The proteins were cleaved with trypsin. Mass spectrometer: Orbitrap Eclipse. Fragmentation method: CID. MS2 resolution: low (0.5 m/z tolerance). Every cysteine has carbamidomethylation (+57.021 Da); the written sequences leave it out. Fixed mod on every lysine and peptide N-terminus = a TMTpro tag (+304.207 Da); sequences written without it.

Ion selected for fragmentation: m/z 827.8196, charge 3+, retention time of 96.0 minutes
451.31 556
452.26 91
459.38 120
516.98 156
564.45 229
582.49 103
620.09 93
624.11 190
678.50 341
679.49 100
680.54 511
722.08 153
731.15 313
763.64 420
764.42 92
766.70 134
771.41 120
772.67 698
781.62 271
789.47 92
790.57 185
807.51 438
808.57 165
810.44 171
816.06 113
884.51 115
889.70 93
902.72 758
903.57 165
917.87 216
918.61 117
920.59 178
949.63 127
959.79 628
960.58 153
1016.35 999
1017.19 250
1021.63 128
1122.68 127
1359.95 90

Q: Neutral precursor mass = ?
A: Take the m/z, subtract 1.00728, multiply what remains by 3, and you get 2480.437 Da.

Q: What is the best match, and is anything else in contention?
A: RILDDDTIITTLENLK
Confidence in the match: 99%
Other candidates: none

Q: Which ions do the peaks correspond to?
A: y1 = 451.31, y1 13C = 452.26, b5^2 = 459.38, b6^2 = 516.98, y2 = 564.45, b8^2 = 624.11, y3 = 678.50, y3 13C = 679.49, b9^2 = 680.54, b10-18^2 = 722.08, b10^2 = 731.15, b11-18^2 = 772.67, b11^2 = 781.62, y4-18 = 789.47, y4-17 = 790.57, y4 = 807.51, y4 13C = 808.57, b13^2 = 902.72, y5 = 920.59, b14^2 = 959.79, b15^2 = 1016.35, y6 = 1021.63, y7 = 1122.68, b9 = 1359.95

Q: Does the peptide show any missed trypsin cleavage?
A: Cleavage did not occur after R1; the total is 1.

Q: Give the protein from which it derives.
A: Cytoplasmic dynein 1 heavy chain 1 (DYNC1H1, Q14204), residues 3759 to 3774.

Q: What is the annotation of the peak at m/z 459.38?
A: m/z 459.38 is b5^2: the first 5 residues (RILDD), charge 2+.

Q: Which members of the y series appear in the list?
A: y1, y2, y3, y4, y5, y6 and y7.